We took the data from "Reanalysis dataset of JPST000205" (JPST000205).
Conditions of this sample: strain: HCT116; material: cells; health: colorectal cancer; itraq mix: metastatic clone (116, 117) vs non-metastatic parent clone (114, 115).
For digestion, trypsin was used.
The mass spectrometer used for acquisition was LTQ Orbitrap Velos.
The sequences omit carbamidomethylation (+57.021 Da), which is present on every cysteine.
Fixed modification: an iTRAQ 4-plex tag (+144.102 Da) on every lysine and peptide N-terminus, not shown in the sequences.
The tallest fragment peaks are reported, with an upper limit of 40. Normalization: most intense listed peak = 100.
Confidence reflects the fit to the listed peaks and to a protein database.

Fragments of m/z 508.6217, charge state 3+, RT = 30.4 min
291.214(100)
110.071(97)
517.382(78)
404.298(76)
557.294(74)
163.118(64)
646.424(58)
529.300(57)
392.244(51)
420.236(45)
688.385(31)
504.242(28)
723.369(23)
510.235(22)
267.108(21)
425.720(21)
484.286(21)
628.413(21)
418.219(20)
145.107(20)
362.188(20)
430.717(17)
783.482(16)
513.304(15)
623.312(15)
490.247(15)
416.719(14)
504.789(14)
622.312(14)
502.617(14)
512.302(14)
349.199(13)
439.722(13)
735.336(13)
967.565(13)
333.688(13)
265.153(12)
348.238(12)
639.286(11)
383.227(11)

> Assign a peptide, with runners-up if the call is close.
  FQHPSHELLK, almost certain

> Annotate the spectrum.
  110.071 immonium H
  145.107 whole tag
  267.108 internal HE
  291.214 y_1
  362.188 b_5-H2O++
  392.244 y_5++
  404.298 y_2
  420.236 b_2
  430.717 b_6-H2O++
  439.722 b_6++
  484.286 y_7++
  502.617 parent-H2O+++
  504.242 b_7++
  517.382 y_3
  529.300 a_3
  557.294 b_3
  628.413 y_4-H2O
  646.424 y_4
  723.369 b_5-H2O
  783.482 y_5
  967.565 y_7

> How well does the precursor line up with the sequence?
Error in ppm: -4.4 (calculated m/z 508.6239).

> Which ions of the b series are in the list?
b2, b3, b6 and b7.

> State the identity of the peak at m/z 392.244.
Ion y_5++ is the peak at m/z 392.244: the last 5 residues (HELLK), charge 2+.